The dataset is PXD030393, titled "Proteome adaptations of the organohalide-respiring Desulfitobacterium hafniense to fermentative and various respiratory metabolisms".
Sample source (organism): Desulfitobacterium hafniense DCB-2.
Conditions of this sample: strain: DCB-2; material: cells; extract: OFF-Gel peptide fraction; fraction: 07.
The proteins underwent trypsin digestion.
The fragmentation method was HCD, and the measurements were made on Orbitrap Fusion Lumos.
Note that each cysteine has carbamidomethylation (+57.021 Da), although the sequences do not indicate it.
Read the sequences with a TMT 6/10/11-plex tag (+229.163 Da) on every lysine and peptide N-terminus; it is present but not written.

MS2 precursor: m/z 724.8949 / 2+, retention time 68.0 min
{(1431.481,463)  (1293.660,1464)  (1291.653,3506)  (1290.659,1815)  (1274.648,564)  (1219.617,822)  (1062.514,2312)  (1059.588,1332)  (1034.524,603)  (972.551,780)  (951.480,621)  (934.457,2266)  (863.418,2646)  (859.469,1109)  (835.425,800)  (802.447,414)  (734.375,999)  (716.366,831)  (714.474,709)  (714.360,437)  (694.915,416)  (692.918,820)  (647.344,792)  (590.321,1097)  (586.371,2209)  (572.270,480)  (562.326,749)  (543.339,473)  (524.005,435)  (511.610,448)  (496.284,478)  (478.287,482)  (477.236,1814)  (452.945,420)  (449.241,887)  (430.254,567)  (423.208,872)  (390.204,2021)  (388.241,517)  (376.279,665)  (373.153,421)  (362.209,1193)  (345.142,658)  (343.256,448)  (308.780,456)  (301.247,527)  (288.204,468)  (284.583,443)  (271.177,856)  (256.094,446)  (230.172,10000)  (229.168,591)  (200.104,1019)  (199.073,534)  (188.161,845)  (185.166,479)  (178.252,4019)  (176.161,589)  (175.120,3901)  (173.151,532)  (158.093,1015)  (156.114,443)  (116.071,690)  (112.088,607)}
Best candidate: CSIGSEAQVIR
Probability: 0.99
Calculated monoisotopic mass: 1447.7656 Da | Precursor error: +6.7 ppm | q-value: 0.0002 | Protein's organism: Desulfitobacterium hafniense
Assignments:
{(1431.481,463)[none]  (1293.660,1464)[none]  (1291.653,3506)[none]  (1290.659,1815)[none]  (1274.648,564)[none]  (1219.617,822)[none]  (1062.514,2312)[b8]  (1059.588,1332)[y10]  (1034.524,603)[a8]  (972.551,780)[y9]  (951.480,621)[none]  (934.457,2266)[b7]  (863.418,2646)[b6]  (859.469,1109)[y8]  (835.425,800)[a6]  (802.447,414)[y7]  (734.375,999)[b5]  (716.366,831)[b5-H2O]  (714.474,709)[none]  (714.360,437)[none]  (694.915,416)[none]  (692.918,820)[none]  (647.344,792)[b4]  (590.321,1097)[b3]  (586.371,2209)[y5]  (572.270,480)[none]  (562.326,749)[a3]  (543.339,473)[none]  (524.005,435)[none]  (511.610,448)[none]  (496.284,478)[none]  (478.287,482)[none]  (477.236,1814)[b2]  (452.945,420)[none]  (449.241,887)[a2]  (430.254,567)[none]  (423.208,872)[none]  (390.204,2021)[b1]  (388.241,517)[none]  (376.279,665)[none]  (373.153,421)[none]  (362.209,1193)[a1]  (345.142,658)[internal GSEA]  (343.256,448)[none]  (308.780,456)[none]  (301.247,527)[none]  (288.204,468)[y2]  (284.583,443)[none]  (271.177,856)[y2-NH3]  (256.094,446)[none]  (230.172,10000)[tag ion]  (229.168,591)[none]  (200.104,1019)[internal AQ]  (199.073,534)[none]  (188.161,845)[none]  (185.166,479)[none]  (178.252,4019)[none]  (176.161,589)[none]  (175.120,3901)[y1]  (173.151,532)[none]  (158.093,1015)[y1-NH3]  (156.114,443)[none]  (116.071,690)[none]  (112.088,607)[imm. R-NH3]}